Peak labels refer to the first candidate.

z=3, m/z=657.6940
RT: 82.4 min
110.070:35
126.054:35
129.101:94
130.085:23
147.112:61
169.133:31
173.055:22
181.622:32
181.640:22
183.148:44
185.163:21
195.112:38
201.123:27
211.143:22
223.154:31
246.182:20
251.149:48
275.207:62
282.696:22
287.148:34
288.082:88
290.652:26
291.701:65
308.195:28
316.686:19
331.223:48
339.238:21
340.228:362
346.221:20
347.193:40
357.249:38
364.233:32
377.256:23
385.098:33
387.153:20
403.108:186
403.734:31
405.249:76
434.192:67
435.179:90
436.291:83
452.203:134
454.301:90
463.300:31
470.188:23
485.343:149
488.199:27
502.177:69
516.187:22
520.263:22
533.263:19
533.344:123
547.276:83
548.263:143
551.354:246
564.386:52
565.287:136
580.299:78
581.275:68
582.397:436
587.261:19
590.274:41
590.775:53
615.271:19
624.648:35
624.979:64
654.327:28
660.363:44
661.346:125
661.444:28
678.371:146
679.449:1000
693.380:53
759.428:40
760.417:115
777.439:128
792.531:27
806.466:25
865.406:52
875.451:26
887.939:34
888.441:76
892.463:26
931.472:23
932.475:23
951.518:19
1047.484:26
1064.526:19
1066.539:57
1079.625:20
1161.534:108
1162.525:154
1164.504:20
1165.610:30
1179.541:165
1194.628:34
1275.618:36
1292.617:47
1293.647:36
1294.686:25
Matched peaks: none made
Sequence: none found
Observed mass: 1970.060 Da

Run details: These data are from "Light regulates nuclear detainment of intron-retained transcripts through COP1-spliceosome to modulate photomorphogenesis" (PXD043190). In terms of species, the sample is from Arabidopsis thaliana. Conditions of this sample: genotype: DCS2 overexpression (YFP tag); treatment: immunoprecipitation bait DCS2 (YFP tag). The digestion used trypsin. Instrument: Orbitrap Fusion (fragmentation by HCD).